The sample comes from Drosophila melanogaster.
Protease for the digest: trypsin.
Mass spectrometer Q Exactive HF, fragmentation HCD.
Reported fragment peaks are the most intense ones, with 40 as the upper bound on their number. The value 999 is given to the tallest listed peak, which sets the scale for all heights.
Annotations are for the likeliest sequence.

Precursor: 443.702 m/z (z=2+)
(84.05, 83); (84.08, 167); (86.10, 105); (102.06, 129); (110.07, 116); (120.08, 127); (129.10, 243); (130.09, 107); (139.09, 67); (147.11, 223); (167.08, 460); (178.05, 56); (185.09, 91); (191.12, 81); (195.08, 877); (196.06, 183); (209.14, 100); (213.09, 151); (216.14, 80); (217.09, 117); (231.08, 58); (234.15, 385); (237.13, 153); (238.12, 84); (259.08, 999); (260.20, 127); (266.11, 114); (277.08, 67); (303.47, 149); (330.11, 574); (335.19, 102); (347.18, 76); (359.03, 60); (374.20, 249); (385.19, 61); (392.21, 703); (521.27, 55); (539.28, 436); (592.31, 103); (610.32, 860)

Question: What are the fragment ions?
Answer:
  147.11 y1
  234.15 y2
  335.19 y3
  392.21 y4
  539.28 y5
  610.32 y6
  277.08 b2
  129.10 y1-H2O
  130.09 y1-NH3
  216.14 y2-H2O
  374.20 y4-H2O
  521.27 y5-H2O
  592.31 y6-H2O
  213.09 b2-CH4SO
  259.08 b2-H2O
  330.11 b3-H2O
  102.06 a1
  84.05 immonium E-H2O
  84.08 immonium K-NH3
  120.08 immonium F

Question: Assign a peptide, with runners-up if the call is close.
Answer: EM(ox)AFGTSK (high, 99%)

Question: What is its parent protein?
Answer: T-complex protein 1 subunit epsilon (CCT5, Q7KKI0), residues 362 to 369; number of other genes with the same peptide: 1.